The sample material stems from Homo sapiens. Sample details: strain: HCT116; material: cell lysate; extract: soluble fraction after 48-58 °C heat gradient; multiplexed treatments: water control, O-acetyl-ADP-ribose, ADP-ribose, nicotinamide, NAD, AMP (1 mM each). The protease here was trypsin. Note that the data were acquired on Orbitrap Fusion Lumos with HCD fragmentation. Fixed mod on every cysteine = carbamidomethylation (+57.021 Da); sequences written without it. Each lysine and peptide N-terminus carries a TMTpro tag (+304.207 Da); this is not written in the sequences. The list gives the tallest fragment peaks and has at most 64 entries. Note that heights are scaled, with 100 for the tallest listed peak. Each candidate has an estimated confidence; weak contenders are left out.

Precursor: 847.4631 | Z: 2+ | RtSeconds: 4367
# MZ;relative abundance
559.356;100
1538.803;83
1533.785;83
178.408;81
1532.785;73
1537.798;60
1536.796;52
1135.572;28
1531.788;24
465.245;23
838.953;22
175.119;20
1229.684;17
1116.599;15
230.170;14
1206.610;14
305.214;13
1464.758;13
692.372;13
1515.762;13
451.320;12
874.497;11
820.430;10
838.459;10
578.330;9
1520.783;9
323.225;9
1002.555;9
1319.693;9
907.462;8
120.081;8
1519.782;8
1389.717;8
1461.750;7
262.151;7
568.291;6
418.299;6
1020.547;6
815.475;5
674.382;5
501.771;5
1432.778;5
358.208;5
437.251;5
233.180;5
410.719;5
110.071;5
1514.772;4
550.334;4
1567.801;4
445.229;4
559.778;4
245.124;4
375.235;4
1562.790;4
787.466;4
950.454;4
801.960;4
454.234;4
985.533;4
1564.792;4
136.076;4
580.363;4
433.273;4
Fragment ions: 175.119 y1 | 245.124 y2-NH3 | 262.151 y2 | 305.214 tag ion | 358.208 y3-NH3 | 375.235 y3 | 437.251 a1 | 465.245 b1 | 550.334 a2 | 559.356 y5 | 578.330 b2 | 674.382 y6 | 692.372 b3 | 787.466 y7 | 820.430 b4 | 838.459 prec-H2O++ | 838.953 prec-NH3++ | 874.497 y8 | 907.462 b5 | 985.533 y9-NH3 | 1002.555 y9 | 1020.547 b6 | 1116.599 y10 | 1135.572 b7 | 1206.610 b8 | 1229.684 y11 | 1319.693 b9 | 1432.778 b10
Top hit: CLNQSLDALLSR
ID confidence: secure
Other possibilities: none
Modifications: only the fixed ones
Chemical formula: C65[13C]7H125N19[15N]2O23S
Calculated mass: 1692.9153 Da
Share of listed intensity explained: 37%
Bond coverage: 11 of 11
Taxon: Homo sapiens